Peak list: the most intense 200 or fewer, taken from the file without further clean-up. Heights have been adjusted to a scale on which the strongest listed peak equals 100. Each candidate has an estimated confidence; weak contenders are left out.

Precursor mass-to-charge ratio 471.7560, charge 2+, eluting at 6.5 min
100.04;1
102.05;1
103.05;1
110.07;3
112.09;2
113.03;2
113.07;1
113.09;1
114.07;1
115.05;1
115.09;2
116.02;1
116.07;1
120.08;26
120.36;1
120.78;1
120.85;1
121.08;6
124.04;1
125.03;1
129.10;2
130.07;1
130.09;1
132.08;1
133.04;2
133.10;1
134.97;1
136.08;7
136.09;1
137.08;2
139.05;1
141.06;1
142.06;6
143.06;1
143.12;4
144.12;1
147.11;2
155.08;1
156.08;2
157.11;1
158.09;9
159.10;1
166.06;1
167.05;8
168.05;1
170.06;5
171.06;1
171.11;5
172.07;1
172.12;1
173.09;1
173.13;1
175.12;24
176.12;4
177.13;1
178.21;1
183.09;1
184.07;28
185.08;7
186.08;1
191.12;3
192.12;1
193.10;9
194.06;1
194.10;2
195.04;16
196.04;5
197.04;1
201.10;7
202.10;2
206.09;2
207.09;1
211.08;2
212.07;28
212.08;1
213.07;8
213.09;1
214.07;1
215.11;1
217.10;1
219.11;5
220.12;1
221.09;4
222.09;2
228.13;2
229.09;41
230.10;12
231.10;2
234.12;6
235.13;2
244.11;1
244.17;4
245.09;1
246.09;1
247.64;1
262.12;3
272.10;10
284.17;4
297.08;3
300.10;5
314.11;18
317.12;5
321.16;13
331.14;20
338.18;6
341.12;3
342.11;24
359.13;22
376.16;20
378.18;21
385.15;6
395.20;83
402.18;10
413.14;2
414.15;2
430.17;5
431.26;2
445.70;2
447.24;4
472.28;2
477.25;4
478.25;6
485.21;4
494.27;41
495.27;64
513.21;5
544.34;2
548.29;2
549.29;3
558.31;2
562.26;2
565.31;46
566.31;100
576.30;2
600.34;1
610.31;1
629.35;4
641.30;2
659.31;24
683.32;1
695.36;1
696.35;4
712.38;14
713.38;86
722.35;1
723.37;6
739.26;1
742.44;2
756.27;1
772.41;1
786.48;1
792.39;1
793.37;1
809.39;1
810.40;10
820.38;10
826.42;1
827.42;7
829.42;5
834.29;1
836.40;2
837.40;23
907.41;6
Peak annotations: 147.11 y1; 284.17 y2; 447.24 y3; 562.26 y4; 659.31 y5; 772.41 y6; 829.42 y7; 171.11 b2; 129.10 y1-H2O; 130.09 y1-NH3; 641.30 y5-H2O; 321.16 y5-H2O++; 143.12 a2; 110.07 immonium H; 136.08 immonium Y; 137.08 immonium Y 13C; 144.12 a2 13C; 172.12 b2 13C
Matches: {"LGLPDYHK": 0.90}
Chemical formula: C44H67N11O12
Explained intensity: 7%
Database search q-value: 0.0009
Stretches of unproven order: none

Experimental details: Proteins were subjected to digestion with trypsin. MS/MS acquired on Orbitrap Fusion Lumos.